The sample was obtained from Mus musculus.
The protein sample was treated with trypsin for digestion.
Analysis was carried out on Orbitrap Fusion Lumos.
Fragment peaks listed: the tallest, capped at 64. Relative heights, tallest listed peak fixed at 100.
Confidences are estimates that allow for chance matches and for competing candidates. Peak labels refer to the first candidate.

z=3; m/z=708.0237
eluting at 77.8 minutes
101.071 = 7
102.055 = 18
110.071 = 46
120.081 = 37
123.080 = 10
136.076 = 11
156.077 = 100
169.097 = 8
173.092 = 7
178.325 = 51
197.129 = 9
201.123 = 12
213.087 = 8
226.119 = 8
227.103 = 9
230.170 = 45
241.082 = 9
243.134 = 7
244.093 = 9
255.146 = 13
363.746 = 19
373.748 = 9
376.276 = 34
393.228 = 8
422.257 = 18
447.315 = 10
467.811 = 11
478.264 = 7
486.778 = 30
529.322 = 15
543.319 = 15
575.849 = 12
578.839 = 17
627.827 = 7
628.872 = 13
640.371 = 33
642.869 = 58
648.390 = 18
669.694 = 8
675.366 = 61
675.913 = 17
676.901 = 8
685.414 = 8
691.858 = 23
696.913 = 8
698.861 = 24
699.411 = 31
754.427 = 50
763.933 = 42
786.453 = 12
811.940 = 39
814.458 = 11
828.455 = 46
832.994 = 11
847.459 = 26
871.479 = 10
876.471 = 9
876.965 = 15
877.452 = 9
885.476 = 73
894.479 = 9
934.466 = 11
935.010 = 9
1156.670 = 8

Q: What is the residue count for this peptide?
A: Peptide length = 15 residues.

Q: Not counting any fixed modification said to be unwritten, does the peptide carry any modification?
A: Yes, the peptide bears a TMT 6/10/11-plex tag on the N-terminus and phosphorylation on S5.

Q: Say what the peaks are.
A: 156.08 y1, 255.15 y2, 627.83 b8(2+), 691.86 b9(2+), 877.45 b12(2+), 934.47 b13(2+), 422.26 b5-98(2+), 486.78 b6-98(2+), 543.32 b7-98(2+), 1156.67 b8-98, 578.84 b8-98(2+), 642.87 b9-98(2+), 699.41 b10-98(2+), 763.93 b11-98(2+), 828.46 b12-98(2+), 885.48 b13-98(2+), 935.01 b14-98(2+), 675.37 prec-98(3+), 243.13 internal EL, 244.09 internal EN, 101.07 imm Q, 102.06 imm E, 110.07 imm H, 120.08 imm F, 230.17 intact tag

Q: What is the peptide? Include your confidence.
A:
1) [TMT6plex]-QRFLS[Phospho]ELAQLEENVH [99%]